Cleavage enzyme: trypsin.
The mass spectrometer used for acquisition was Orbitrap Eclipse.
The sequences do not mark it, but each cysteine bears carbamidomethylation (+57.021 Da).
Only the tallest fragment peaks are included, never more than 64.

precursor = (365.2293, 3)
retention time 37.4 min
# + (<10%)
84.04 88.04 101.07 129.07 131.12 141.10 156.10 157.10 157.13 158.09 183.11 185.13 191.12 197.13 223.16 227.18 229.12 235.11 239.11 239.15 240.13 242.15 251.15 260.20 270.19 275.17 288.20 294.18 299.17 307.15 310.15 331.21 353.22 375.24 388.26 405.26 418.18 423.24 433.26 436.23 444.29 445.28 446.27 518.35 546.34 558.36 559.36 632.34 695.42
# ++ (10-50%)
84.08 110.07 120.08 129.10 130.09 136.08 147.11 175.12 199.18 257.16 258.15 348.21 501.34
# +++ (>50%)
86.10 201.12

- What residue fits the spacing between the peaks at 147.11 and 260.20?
  Peak-to-peak difference 113.09; matches leucine or isoleucine (L/I), residue mass 113.08.

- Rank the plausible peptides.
  LIATHIANLK
Confidence: almost certain

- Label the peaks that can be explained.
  [(84.08, "Imm-K-17"), (86.10, "Imm-L/I"), (110.07, "Imm-H"), (129.10, "y1-18"), (130.09, "y1-17"), (147.11, "y1"), (199.18, "a2"), (227.18, "b2"), (260.20, "y2"), (299.17, "internal IAN"), (310.15, "internal ATH"), (348.21, "y6(2+)"), (423.24, "internal IATH"), (445.28, "y4"), (558.36, "y5"), (695.42, "y6")]